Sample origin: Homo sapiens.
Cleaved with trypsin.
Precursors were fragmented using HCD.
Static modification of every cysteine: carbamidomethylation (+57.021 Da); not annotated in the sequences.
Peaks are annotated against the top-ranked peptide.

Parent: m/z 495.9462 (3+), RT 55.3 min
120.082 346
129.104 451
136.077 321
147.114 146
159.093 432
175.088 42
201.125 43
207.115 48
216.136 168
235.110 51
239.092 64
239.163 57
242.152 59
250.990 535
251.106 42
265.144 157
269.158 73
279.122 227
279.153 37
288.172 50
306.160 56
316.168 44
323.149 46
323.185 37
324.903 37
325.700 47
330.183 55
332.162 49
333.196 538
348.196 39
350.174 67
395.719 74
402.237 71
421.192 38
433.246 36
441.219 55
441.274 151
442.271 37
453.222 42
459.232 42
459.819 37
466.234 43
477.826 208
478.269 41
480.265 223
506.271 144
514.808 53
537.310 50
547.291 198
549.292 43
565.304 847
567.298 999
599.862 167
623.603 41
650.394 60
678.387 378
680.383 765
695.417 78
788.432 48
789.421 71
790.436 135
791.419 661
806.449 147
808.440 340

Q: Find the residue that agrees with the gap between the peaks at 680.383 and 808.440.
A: The residue mass of glutamine (Q) is 128.059, which matches the gap of 128.057.

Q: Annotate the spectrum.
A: y1 +K (147.11), y2 +W (333.20), y3 +F (480.27), y4 +S (567.30), y5 +L (680.38), y6 +Q (808.44), b2 +SK (216.14), b4 +VS (402.24), b5 +Y (565.30), b6 +L (678.39), b7 +Q (806.45), y1-H2O (129.10), y2-NH3 (316.17), y4-H2O (549.29), y6-H2O (790.44), y6-NH3 (791.42), y6-H2O++ (395.72), b5-H2O (547.29), b7-H2O (788.43), b7-NH3 (789.42), a5 (537.31), a6 (650.39), int(LS) (201.13), int(SF-CO) (207.12), int(SF) (235.11), int(LQ) (242.15), int(SY) (251.11), int(LSF-H2O) (330.18), int(VSY-H2O) (332.16), int(LSF) (348.20), int(VSY) (350.17), int(SFW) (421.19), int(LQLS) (442.27), int(KVSY) (478.27), imm F (120.08), imm Y (136.08), imm W (159.09)

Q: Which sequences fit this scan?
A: SKVSYLQLSFWK
Posterior probability: 99%
Other possibilities: -

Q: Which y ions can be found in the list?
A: y1, y2, y3, y4, y5 and y6.

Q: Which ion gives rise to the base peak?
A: The m/z 567.298 peak is y4, meaning the last 4 residues (SFWK), charge 1+.

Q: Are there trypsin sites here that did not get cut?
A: Missed after K2; count 1.

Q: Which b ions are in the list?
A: b2, b4, b5, b6 and b7.